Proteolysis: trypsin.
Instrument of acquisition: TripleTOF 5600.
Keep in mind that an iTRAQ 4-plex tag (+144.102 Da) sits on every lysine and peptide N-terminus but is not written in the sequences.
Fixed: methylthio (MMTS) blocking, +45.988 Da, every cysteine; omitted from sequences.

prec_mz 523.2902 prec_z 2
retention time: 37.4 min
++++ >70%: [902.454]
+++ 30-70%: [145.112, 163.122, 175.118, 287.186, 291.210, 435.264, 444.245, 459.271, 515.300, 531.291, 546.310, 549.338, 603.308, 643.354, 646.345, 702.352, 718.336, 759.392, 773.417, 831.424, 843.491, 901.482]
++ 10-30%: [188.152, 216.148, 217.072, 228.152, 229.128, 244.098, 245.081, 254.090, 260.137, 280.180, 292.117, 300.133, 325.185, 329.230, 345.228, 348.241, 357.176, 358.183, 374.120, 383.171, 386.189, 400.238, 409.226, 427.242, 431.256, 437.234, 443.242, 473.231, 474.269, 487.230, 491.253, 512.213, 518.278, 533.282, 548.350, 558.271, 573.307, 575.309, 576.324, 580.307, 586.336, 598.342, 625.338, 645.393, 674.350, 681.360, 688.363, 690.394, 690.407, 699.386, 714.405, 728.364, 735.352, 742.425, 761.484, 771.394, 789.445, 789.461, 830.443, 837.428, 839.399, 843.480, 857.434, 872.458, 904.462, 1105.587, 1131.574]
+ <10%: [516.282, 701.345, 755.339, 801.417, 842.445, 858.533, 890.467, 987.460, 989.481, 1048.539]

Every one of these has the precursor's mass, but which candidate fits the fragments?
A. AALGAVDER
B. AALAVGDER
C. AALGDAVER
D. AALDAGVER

AALDAGVER (D). Series b and y, matched ions: 6 for A, 6 for B, 8 for C and 10 for D.

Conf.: near certain, 99%
Interpreted peaks:
* 175.12 = y(1)
* 531.29 = y(5)
* 759.39 = y(7)
* 830.44 = y(8)
* 216.15 = b(1)
* 287.19 = b(2)
* 515.30 = b(4)
* 586.34 = b(5)
* 643.35 = b(6)
* 742.43 = b(7)
* 625.34 = b(6)-H2O
* 188.15 = a(1)
* 145.11 = tag ion
Apparently also in the isolation window: ALDEEVAR [z=2] - y(3) 345.23, y(4) 474.27, b(4) 573.31, b(5) 702.35, y(6) 718.34, b(6) 801.42, y(7) 831.42, b(7) 872.46